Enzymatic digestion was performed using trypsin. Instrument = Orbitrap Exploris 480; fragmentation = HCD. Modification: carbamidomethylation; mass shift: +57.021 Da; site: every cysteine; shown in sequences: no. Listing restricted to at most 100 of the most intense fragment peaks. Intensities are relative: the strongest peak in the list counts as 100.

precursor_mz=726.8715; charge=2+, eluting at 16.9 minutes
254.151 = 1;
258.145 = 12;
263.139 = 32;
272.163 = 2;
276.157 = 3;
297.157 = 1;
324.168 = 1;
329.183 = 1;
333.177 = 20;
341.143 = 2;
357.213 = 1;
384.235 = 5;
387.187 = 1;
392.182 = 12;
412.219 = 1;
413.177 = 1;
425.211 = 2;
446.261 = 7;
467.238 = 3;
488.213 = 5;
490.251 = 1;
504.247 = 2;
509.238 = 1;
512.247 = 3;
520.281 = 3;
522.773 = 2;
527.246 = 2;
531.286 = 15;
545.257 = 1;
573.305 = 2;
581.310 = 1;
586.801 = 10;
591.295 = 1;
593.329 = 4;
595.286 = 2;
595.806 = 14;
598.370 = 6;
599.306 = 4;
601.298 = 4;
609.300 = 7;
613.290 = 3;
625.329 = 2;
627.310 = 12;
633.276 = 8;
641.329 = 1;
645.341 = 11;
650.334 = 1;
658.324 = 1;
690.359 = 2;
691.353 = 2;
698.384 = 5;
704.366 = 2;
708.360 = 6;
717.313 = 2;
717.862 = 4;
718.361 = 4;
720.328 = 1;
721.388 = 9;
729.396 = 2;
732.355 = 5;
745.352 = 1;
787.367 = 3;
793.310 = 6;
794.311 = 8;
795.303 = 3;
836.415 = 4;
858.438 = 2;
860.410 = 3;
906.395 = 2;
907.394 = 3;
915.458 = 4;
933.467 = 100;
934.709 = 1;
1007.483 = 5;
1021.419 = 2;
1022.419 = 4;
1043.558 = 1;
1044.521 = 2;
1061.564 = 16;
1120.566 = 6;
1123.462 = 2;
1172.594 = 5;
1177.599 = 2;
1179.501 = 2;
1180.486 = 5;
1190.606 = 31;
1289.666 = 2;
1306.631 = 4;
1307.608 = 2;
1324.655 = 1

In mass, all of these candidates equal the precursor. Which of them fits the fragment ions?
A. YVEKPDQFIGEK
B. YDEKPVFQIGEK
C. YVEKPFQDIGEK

A, peptide YVEKPDQFIGEK. Matched b and y fragment ions: 24 for A, 13 for B and 20 for C.

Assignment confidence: near certain
Matched peaks:
| m/z | ion |
|---|---|
| 258.145 | y2-H2O |
| 263.139 | b2 |
| 276.157 | y2 |
| 333.177 | y3 |
| 341.143 | internal-PDQ |
| 357.213 | internal-VEK |
| 392.182 | b3 |
| 446.261 | y4 |
| 467.238 | y8++ |
| 488.213 | internal-PDQF |
| 504.247 | b8++ |
| 520.281 | b4 |
| 522.773 | y9-NH3++ |
| 531.286 | y9++ |
| 586.801 | y10-H2O++ |
| 593.329 | y5 |
| 595.806 | y10++ |
| 601.298 | internal-PDQFI |
| 645.341 | y11++ |
| 658.324 | internal-PDQFIG |
| 704.366 | y6-NH3 |
| 717.862 | precursor-H2O++ |
| 718.361 | precursor-NH3++ |
| 721.388 | y6 |
| 732.355 | b6 |
| 836.415 | y7 |
| 860.410 | b7 |
| 915.458 | y8-H2O |
| 933.467 | y8 |
| 1007.483 | b8 |
| 1043.558 | y9-H2O |
| 1061.564 | y9 |
| 1120.566 | b9 |
| 1172.594 | y10-H2O |
| 1177.599 | b10 |
| 1190.606 | y10 |
| 1289.666 | y11 |
| 1306.631 | b11 |
Probably mixed in: TGLGTDICPSCNR/2 at m/z 725.83, with b3 272.163, b4 329.183, b6 545.257, y5 633.276, y6 793.310, y7 906.395, y8 1021.419